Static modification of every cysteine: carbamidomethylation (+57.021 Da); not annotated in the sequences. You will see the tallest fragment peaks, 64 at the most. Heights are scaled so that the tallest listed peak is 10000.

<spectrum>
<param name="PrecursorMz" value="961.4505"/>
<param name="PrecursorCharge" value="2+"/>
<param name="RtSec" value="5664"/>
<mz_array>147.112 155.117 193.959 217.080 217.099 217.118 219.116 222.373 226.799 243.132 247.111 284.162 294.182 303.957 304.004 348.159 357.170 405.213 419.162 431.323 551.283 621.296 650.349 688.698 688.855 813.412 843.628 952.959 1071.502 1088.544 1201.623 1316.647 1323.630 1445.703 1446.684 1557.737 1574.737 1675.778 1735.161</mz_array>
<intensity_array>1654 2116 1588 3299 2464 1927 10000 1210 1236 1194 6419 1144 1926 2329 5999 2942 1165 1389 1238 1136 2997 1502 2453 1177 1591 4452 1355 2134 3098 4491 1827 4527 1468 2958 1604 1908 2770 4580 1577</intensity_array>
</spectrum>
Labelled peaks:
m/z 147.112: y1 +K
m/z 294.182: y2 +F
m/z 551.283: y4 +QE
m/z 650.349: y5 +V
m/z 813.412: y6 +Y
m/z 1088.544: y8 +QF
m/z 1201.623: y9 +I
m/z 1316.647: y10 +D
m/z 1445.703: y11 +E
m/z 1574.737: y12 +E
m/z 1675.778: y13 +T
m/z 247.111: b2 +M[Oxidation]V
m/z 348.159: b3 +T
m/z 405.213: y3-H2O
m/z 1071.502: y8-NH3
m/z 284.162: b3-CH4SO
m/z 219.116: a2
Proposed peptide: M[Oxidation]VTEEDIQFYVQEFK (99%)
Modifications: oxidation on M1
Molecular formula: C87H128N18O29S
Precursor mass error: +2.6 ppm
Intensity explained: 59%
Backbone bonds with an ion: 11 of 14
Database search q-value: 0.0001
Source protein: Epoxide hydrolase 2 (EPHX2, F6QS88)
Position in protein: 467-481
Observed mass: 1920.886 Da

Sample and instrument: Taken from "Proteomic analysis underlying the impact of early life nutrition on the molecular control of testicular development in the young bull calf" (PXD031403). The sample material stems from Bos taurus. The digesting enzyme was trypsin. The fragmentation method was HCD, and the measurements were made on Q Exactive.